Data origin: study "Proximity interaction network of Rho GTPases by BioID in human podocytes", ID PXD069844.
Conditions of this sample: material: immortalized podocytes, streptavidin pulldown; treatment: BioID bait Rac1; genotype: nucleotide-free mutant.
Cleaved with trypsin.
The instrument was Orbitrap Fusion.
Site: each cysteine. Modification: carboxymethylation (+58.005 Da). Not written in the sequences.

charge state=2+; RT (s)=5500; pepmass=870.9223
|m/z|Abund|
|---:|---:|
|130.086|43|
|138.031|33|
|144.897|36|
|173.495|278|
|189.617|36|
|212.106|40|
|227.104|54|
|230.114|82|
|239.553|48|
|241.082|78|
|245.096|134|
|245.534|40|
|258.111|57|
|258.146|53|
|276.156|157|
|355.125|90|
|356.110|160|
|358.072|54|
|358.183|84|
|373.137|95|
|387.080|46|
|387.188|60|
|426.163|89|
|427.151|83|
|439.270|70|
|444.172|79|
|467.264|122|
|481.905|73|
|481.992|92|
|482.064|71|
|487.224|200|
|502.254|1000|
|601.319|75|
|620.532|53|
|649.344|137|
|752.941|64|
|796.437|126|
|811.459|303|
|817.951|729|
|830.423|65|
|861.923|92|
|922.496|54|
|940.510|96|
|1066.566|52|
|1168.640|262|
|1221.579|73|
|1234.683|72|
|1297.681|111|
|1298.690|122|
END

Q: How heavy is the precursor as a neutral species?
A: 1739.830 Da, which is the difference m/z − 1.00728 multiplied by 2.

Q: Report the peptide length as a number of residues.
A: The peptide is 15 residues long.

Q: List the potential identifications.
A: QEDAPM[Oxidation]IEPLVPEEK
Confidence: 99%

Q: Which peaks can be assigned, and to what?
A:
mz,ion
130.086,y1-NH3
227.104,internal EP
230.114,a2
241.082,b2-NH3
245.096,internal PM[Oxidation]
258.111,b2
258.146,y2-H2O
276.156,y2
355.125,b3-H2O
356.110,b3-NH3
358.183,internal PM[Oxidation]I
373.137,b3
387.188,y3-H2O
426.163,b4-H2O
427.151,b4-NH3
444.172,b4
487.224,internal PM[Oxidation]IE
502.254,y4
601.319,y5
649.344,y11 2+
811.459,y7
861.923,p-H2O 2+
922.496,y8-H2O
940.510,y8
1221.579,b11-H2O
1297.681,y11
1298.690,y11 iso1

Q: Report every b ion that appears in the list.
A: b2, b3 and b4.

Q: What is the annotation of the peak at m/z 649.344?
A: The ion y11 2+ accounts for m/z 649.344: the last 11 residues (PMIEPLVPEEK), charge 2+.

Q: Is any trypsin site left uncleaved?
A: Zero missed sites.